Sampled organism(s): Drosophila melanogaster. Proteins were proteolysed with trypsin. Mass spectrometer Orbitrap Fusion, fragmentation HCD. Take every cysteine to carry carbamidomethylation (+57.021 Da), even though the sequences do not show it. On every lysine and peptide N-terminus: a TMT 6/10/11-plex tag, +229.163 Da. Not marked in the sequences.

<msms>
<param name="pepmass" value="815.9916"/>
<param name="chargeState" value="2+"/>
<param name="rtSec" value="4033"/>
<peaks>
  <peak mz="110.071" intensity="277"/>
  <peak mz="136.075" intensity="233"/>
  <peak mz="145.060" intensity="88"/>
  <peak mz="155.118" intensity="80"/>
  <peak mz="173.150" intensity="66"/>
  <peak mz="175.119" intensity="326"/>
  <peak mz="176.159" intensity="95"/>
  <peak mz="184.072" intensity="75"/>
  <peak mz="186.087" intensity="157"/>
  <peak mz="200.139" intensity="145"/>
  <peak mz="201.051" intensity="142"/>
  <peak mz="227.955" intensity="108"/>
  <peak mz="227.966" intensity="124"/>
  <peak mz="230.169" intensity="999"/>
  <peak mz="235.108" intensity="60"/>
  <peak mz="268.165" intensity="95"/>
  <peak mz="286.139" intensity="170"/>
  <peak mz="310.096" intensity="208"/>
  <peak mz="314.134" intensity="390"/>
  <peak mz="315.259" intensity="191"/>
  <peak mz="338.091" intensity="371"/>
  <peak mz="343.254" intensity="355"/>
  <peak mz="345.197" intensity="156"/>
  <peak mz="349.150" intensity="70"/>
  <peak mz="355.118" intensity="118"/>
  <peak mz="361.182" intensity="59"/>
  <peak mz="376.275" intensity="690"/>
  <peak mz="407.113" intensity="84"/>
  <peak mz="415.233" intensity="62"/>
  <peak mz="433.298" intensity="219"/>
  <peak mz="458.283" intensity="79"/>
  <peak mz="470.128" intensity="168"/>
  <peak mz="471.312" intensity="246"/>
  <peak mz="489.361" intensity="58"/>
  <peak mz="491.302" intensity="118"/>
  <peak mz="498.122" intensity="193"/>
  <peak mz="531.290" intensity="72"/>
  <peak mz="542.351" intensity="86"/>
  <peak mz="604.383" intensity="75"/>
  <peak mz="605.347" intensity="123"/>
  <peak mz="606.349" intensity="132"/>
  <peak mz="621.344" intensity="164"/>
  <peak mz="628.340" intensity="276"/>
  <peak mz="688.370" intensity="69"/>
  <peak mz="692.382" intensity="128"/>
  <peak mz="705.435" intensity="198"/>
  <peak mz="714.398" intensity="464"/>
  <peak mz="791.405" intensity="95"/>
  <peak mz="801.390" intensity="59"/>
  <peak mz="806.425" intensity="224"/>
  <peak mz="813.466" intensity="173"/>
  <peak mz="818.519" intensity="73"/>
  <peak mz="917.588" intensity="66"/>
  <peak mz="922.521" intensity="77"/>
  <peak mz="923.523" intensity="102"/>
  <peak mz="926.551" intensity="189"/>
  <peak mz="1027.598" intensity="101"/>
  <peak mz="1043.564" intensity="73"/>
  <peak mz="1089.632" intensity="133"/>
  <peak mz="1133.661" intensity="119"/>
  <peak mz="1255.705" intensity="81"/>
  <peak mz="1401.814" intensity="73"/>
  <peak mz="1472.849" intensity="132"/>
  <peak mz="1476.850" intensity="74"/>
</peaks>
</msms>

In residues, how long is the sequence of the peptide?
Peptide length = 11 residues.

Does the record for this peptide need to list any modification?
None.

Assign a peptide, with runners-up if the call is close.
IQAGDVITIDK (prob. 99%)

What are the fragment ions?
230.169,whole tag
315.259,a1
343.254,b1
376.275,y1
471.312,b2
491.302,y2
542.351,b3
604.383,y3
705.435,y4
714.398,b5
813.466,b6
818.519,y5
917.588,y6
926.551,b7
1027.598,b8
1089.632,y8
1255.705,b10

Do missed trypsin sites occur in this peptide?
Zero.

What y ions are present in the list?
y1, y2, y3, y4, y5, y6 and y8.

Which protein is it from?
RuvB-like helicase 2 (rept, Q9V3K3), residues 183 to 193.

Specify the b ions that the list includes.
b1, b2, b3, b5, b6, b7, b8 and b10.